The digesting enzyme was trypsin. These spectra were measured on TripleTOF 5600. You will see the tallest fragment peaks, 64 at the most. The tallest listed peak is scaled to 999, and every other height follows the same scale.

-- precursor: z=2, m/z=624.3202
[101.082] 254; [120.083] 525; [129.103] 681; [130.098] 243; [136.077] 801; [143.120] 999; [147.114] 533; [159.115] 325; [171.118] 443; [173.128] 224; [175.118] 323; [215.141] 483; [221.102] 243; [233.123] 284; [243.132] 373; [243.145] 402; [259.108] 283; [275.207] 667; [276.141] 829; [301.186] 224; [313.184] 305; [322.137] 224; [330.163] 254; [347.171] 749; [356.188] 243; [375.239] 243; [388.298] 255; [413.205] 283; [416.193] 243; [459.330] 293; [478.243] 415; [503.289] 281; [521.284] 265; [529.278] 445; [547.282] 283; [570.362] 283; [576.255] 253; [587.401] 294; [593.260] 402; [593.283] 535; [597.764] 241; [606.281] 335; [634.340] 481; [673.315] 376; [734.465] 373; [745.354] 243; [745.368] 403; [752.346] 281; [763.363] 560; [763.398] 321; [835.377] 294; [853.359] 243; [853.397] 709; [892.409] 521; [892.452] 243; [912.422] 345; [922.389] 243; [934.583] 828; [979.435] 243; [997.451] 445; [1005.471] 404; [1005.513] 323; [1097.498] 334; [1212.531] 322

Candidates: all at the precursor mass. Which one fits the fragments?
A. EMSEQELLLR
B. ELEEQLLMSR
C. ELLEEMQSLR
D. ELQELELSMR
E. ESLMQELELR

Which one? C, ELLEEMQSLR. Compare the matched b and y ions: 1 for A, 3 for B, 9 for C, 3 for D and 2 for E.

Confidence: almost certain, 99%
Fragment annotation: y1 at 175.118, a2 at 215.141, b2 at 243.132, y3 at 375.239, y4 at 503.289, y5 at 634.340, b6 at 745.354, y6-H2O at 745.368, y6 at 763.363, y7 at 892.409, y8 at 1005.513